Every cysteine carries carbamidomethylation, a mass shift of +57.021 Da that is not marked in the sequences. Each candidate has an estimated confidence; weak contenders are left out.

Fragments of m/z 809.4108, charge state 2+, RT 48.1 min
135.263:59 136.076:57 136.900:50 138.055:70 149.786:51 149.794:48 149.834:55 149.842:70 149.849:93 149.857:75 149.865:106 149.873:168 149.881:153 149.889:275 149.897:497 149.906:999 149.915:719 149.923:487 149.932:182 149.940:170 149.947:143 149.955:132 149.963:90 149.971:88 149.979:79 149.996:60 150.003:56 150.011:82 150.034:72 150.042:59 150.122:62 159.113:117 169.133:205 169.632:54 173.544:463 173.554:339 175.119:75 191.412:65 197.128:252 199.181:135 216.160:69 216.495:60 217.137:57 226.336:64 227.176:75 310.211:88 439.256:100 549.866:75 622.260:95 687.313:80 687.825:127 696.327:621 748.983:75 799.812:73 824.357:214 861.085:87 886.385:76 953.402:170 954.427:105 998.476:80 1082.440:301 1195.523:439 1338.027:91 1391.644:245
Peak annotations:
y1	175.119
y5	622.260
y7	824.357
y8	953.402
y9	1082.440
y10	1195.523
y12	1391.644
y12++	696.327
b2	227.176
a2	199.181
internal-IPV	310.211
internal-PVIE	439.256
Sequence: LIPVIEETTSAECR [0.99]
Formula: C68H116N18O25S
Calculated monoisotopic mass: 1616.8080 Da
Precursor mass error: -0.6 ppm
From protein: Ras GTPase-activating protein 4 (Rasa4, Q6PFQ7)
Species: Mus musculus
Observed mass: 1616.807 Da

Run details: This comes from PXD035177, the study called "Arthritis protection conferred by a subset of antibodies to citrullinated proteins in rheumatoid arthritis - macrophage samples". Derived from Mus musculus. Sample conditions: material: macrophage protein extract; treatment: LPS stimulation overnight; dose: 500 ng/ml LPS; extract: immunoprecipitation with biotinylated monoclonal antibody. The proteins were cleaved with trypsin. MS/MS on Orbitrap Fusion Lumos, fragmentation by HCD.